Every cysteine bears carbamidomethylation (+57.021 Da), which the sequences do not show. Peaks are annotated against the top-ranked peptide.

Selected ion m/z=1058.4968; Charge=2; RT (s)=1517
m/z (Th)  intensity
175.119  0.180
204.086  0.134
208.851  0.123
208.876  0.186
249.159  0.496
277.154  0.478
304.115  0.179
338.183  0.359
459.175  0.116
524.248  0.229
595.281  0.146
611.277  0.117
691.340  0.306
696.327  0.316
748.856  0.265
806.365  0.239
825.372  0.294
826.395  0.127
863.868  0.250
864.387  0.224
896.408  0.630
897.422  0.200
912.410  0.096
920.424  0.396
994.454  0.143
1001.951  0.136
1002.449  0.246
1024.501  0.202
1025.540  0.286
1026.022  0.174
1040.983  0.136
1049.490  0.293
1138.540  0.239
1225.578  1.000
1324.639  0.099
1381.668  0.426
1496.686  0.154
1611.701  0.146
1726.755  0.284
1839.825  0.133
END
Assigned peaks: y1 175.119; a2 249.159; b2 277.154; y2 338.183; internal-LDDD 459.175; y4 524.248; y5 595.281; y13^2 691.340; y6 696.327; y14^2 748.856; y15^2 806.365; y7 825.372; y16^2 863.868; y8 896.408; y17^2 920.424; y18^2 1001.951; y18^2 M+1 1002.449; y9 1024.501; p-H2O^2 1049.490; y10 1138.540; y11 1225.578; y12 1324.639; y13 1381.668; y14 1496.686; y15 1611.701; y16 1726.755; y17 1839.825
Best match: LYLDDDGVSNKAETAGEYR (confident)
Calculated mass: 2114.9756 Da
Precursor mass error: +1.6 ppm
Intensity explained: 79%
Cleavages seen: 17 of 18
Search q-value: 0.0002
Order taken from the database: G16-E17

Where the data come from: This one is from Pocillopora acuta. The protease used was trypsin. How were the spectra acquired? On Q Exactive HF, using HCD.